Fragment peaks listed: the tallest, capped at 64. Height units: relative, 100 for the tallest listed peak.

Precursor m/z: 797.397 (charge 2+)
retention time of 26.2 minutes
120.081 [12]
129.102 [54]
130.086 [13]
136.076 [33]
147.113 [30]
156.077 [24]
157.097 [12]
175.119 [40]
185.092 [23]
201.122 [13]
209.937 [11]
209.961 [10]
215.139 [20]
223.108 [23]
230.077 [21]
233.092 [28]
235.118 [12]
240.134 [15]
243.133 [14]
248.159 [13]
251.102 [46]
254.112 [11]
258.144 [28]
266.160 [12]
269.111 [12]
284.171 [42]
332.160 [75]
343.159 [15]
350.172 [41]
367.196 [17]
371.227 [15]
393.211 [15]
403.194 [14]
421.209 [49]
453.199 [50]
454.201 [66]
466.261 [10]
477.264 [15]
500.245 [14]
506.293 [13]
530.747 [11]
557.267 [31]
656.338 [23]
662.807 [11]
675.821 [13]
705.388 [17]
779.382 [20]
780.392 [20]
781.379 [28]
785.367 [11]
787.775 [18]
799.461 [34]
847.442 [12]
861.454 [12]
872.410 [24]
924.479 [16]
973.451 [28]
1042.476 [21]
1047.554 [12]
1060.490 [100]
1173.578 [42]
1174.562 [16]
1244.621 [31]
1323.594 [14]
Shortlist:
1. YSVAISTSEVGTDHK (0.99)
Formula: C68H108N18O26 | Calculated mass: 1592.7682 Da | Cleavages seen: 12 of 14 | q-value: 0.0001 | Stretches of unproven order: Y1-S2, T12-D13
Marked peaks: 129.102 [y1-H2O] | 130.086 [y1-NH3] | 136.076 [Imm-Y] | 147.113 [y1] | 157.097 [internal VG] | 201.122 [internal IS] | 223.108 [a2] | 233.092 [b2-H2O] | 240.134 [internal SVA-H2O] | 251.102 [b2] | 258.144 [internal SVA] | 266.160 [y2-H2O] | 284.171 [y2] | 332.160 [b3-H2O] | 350.172 [b3] | 371.227 [internal SVAI] | 393.211 [a4] | 403.194 [b4-H2O] | 421.209 [b4] | 500.245 [y4] | 530.747 [y10^2+] | 557.267 [y5] | 656.338 [y6] | 785.367 [y7] | 872.410 [y8] | 973.451 [y9] | 1042.476 [y10-H2O] | 1060.490 [y10] | 1173.578 [y11] | 1244.621 [y12]

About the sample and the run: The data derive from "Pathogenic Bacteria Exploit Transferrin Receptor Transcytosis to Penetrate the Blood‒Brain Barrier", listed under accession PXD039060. Organism(s): Homo sapiens. Sample details: strain: HBMEC (human brain microvascular endothelial cells). Cleavage enzyme: trypsin. These are HCD spectra acquired on Q Exactive HF.